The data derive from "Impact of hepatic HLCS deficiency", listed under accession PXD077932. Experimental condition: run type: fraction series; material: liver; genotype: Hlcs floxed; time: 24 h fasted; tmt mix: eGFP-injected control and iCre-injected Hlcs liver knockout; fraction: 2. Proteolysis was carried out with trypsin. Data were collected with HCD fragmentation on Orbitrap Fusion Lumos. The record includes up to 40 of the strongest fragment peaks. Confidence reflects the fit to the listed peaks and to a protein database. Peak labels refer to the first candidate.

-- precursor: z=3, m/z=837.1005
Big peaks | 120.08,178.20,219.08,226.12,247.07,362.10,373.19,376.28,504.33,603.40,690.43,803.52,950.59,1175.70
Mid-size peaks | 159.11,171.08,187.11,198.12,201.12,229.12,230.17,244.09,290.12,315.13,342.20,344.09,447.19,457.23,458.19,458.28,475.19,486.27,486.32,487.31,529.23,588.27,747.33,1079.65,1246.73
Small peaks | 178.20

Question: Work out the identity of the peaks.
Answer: 376.28 y(1) +K(tmt); 504.33 y(2) +Q; 603.40 y(3) +V; 690.43 y(4) +S; 803.52 y(5) +L; 950.59 y(6) +F; 1175.70 y(8) +PQ; 1246.73 y(9) +A; 247.07 b(2) +DM; 362.10 b(3) +D; 475.19 b(4) +L; 588.27 b(5) +I; 486.32 y(2)-H2O; 487.31 y(2)-NH3; 344.09 b(3)-H2O; 219.08 a(2); 447.19 a(4); 159.11 internal SV-CO; 187.11 internal SV; 198.12 internal PQ-CO; 201.12 internal LS; 226.12 internal PQ; 229.12 internal DL; 244.09 internal NE; 315.13 internal NEA; 342.20 internal DLI; 373.19 internal PQF; 457.23 internal DLID; 458.19 internal DVNE; 486.27 internal PQFL; 120.08 imm F; 230.17 intact tag

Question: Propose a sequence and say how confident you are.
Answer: DMDLIDVNEAFAPQFLSVQK(tmt)
Assignment confidence: 0.99
Other candidates: none close

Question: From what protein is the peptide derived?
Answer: 3-ketoacyl-CoA thiolase, mitochondrial (Acaa2, Q8BWT1), residues 313 to 332.

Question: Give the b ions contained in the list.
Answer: b2, b3, b4 and b5.

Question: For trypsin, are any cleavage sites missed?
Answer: Count: 0.

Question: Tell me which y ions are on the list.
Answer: y1, y2, y3, y4, y5, y6, y8 and y9.